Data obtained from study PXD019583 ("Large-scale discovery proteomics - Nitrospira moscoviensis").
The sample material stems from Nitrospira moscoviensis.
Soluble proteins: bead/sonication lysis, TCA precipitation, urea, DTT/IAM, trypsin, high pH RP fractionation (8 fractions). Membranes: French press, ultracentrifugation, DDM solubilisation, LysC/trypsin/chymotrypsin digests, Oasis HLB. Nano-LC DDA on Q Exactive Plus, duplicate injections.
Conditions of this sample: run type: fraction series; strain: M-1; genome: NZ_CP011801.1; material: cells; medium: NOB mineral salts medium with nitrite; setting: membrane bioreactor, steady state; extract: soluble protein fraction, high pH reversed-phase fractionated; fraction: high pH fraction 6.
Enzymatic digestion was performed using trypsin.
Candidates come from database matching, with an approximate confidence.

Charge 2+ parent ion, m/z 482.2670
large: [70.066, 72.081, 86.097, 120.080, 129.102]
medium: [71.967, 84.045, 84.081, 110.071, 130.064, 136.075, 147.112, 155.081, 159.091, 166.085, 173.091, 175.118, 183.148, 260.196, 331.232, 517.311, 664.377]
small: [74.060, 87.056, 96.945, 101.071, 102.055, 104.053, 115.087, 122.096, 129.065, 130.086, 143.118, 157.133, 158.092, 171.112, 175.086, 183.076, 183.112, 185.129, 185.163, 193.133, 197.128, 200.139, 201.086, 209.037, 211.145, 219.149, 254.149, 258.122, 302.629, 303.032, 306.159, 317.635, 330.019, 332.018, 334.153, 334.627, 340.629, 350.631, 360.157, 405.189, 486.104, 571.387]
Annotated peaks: 72.081 = V immonium; 84.045 = E-H2O immonium; 84.081 = K-NH3 immonium; 86.097 = L/I immonium; 102.055 = a1; 120.080 = F immonium; 129.102 = y1-H2O; 130.086 = y1-NH3; 143.118 = internal AV-CO; 147.112 = y1; 157.133 = internal AI-CO; 159.091 = W immonium; 171.112 = internal AV; 173.091 = a2; 183.076 = b2-H2O; 185.129 = internal AI; 201.086 = b2; 258.122 = internal WA; 260.196 = y2; 306.159 = internal FW-CO; 331.232 = y3; 334.153 = internal FW; 405.189 = internal FWA; 517.311 = y4; 664.377 = y5
Best hit: EAVFWAIK
Confidence: confident, 99%
Could also be: none in contention
Modified residues: none | Calculated monoisotopic mass: 962.5226 Da | Precursor error: -3.2 ppm | Intensity explained: 64% | Backbone bonds with an ion: 6 of 7 | Source protein: HEAT repeat domain-containing protein (NITMOv2_0196, A0A0K2G6N6) | Taxon: Nitrospira moscoviensis | Precursor neutral mass: 962.519 Da | Stretches of unproven order: E1-A2